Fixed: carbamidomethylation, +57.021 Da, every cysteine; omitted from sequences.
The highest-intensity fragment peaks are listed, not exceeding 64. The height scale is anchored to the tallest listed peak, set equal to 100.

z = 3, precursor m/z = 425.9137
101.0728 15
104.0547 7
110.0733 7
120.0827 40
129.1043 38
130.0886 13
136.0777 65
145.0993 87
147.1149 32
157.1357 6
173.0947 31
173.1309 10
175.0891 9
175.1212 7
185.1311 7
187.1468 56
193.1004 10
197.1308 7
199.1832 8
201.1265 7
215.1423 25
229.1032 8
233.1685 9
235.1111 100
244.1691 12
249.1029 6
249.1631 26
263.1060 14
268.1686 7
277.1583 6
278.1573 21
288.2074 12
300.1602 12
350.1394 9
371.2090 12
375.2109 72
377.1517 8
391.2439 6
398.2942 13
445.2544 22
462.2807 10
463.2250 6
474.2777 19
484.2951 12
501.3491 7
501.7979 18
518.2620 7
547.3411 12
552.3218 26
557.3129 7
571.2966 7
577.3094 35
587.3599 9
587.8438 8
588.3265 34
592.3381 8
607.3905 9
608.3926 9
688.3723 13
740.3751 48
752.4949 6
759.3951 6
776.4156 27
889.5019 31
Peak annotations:
m/z 147.1149: y1+
m/z 244.1691: y2+
m/z 391.2439: y3+
m/z 547.3411: y4+
m/z 776.4156: y6+
m/z 889.5019: y7+
m/z 445.2544: y7++
m/z 501.7979: y8++
m/z 552.3218: y9++
m/z 587.8438: y10++
m/z 173.0947: b2+
m/z 129.1043: y1-H2O+
m/z 130.0886: y1-NH3+
m/z 759.3951: y6-NH3+
m/z 145.0993: a2+
m/z 120.0827: imm(F)
Sequences that fit:
1) TATLLNDRFPK, 0.99
Elemental formula: C57H94N16O17; Theoretical neutral mass: 1274.6983 Da; Intensity explained: 33%; Species: Carnobacterium divergens; Precursor neutral mass: 1274.719 Da

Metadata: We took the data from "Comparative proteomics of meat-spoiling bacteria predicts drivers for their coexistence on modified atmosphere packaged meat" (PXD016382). Sample details: material: bacterial cells; medium: meat simulation medium; time: exponential growth phase. Digested with trypsin. These are HCD spectra acquired on Q Exactive HF-X.